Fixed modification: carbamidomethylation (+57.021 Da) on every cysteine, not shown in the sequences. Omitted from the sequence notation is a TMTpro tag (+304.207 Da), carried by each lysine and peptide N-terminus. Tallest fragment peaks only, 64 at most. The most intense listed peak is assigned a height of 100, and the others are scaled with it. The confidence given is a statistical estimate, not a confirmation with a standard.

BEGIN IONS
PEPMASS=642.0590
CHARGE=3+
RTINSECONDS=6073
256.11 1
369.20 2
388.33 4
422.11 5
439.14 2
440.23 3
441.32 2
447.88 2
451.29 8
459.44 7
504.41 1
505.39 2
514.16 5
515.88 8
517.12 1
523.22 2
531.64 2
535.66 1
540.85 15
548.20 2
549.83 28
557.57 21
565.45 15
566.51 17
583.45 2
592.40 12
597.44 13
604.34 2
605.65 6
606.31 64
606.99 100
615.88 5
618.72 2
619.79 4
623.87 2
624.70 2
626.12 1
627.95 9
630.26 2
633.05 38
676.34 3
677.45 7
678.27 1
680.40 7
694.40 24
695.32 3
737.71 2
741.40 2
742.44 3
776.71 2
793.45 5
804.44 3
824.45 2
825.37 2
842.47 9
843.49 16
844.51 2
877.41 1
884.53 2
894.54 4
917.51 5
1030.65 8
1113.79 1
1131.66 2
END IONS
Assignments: 451.29: y1, 565.45: y2, 694.40: y3, 793.45: y4, 894.54: y5, 447.88: y5^2+, 804.44: b5, 917.51: b6, 459.44: b6^2+, 1030.65: b7, 515.88: b7^2+, 1131.66: b8, 566.51: b8^2+, 615.88: b9^2+, 680.40: b10^2+, 676.34: y3-18, 677.45: y3-17, 557.57: b8-18^2+, 606.99: b9-18^2+, 678.27: y3-17 isotope, 695.32: y3 isotope
Leading candidate: LVTADIITVENK (confidence 0.90)
Mods: only the fixed ones
Molecular formula: C74[13C]14H152N16[15N]4O26
Calculated monoisotopic mass: 1923.1538 Da
Mass error: +0.7 ppm
Intensity explained: 47%
Bond coverage: 7 of 11
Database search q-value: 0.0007
Species: Mus musculus

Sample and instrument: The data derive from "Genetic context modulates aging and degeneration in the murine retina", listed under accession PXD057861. Origin (species): Mus musculus. The sample: material: retina; mixed conditions: nine mouse strains at 4, 12 and 18 months, both sexes, plus pooled carrier channel. Enzyme: trypsin. MS/MS on Orbitrap Eclipse, fragmentation by CID. Expect fragment mass errors of up to 0.5 m/z.